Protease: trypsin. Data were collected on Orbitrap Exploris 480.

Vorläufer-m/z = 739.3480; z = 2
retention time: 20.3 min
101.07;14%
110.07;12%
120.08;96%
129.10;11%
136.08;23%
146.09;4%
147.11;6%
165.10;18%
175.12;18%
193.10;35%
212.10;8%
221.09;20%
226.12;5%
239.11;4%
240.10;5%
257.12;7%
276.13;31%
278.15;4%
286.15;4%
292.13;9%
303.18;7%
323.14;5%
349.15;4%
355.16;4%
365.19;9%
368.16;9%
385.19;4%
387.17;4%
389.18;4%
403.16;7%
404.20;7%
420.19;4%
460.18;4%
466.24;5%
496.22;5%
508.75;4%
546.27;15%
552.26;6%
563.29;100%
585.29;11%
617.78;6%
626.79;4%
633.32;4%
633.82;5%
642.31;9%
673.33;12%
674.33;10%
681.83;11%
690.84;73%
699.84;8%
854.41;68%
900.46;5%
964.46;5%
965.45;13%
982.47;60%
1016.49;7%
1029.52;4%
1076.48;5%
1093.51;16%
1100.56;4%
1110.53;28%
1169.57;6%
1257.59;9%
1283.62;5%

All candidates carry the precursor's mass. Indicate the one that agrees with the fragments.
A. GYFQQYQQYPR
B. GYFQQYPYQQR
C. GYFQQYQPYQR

Candidate C, GYFQQYQPYQR.

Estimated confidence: 0.99
Interpreted peaks: y4 = 563.29 | imm. F = 120.08 | y6 = 854.41 | y7 = 982.47 | a2 = 193.10 | internal-FQ = 276.13 | y8 = 1110.53 | imm. Y = 136.08 | b2 = 221.09 | y1 = 175.12 | y8-NH3 = 1093.51 | y4-NH3 = 546.27 | imm. Q = 101.07 | y7-NH3 = 965.45 | y5-NH3 = 674.33 | internal-QY = 292.13 | b3 = 368.16 | y9 = 1257.59 | y2 = 303.18 | internal-QQ = 257.12 | internal-QP = 226.12 | y3 = 466.24 | b4 = 496.22 | internal-YQP = 389.18 | internal-QQY = 420.19 | y2-NH3 = 286.15